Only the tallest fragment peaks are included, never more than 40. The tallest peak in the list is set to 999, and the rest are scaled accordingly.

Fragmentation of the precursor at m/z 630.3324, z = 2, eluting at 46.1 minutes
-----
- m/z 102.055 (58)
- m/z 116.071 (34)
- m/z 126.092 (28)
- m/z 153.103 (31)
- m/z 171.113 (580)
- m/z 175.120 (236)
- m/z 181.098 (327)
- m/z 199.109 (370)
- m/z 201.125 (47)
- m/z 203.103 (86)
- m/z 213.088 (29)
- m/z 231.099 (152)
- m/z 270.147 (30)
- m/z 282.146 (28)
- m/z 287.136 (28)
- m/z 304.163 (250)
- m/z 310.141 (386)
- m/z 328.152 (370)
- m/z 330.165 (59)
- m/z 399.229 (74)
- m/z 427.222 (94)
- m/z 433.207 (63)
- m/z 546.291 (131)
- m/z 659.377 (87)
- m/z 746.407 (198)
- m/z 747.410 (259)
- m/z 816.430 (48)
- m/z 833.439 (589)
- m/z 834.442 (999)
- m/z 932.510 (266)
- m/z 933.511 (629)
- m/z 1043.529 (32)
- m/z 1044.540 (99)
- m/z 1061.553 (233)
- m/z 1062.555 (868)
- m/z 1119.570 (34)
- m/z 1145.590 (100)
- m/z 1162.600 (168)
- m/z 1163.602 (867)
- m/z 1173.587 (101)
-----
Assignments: {"175.120": "y1 +R", "304.163": "y2 +E", "433.207": "y3 +E", "546.291": "y4 +L", "659.377": "y5 +I", "746.407": "y6 +S", "833.439": "y7 +S", "932.510": "y8 +V", "1061.553": "y9 +E", "1162.600": "y10 +T", "199.109": "b2 +PT", "328.152": "b3 +E", "427.222": "b4 +V", "287.136": "y2-NH3", "181.098": "b2-H2O", "310.141": "b3-H2O", "171.113": "a2", "399.229": "a4", "201.125": "int SI", "203.103": "int TE-CO", "213.088": "int TE-H2O", "231.099": "int TE", "330.165": "int TEV", "102.055": "imm. E"}
Rank 1: PTEVSSILEER
Conf.: 99%
Alternatives: -
PTMs: none; Molecular formula: C53H90N14O21; Monoisotopic mass: 1258.6405 Da; Mass error: +7.7 ppm; Share of listed intensity explained: 54%; Bond coverage: 10 of 10; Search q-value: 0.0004; Measured neutral mass: 1258.650 Da; Residues the ladder does not order: none

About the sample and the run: The sample under study is from Saccharomyces cerevisiae. Experimental condition: material: mitochondria; genotype: wild type; method: Orbitrap Exploris 480, DDA positive mode. The proteins underwent trypsin digestion. Which fragmentation method? HCD.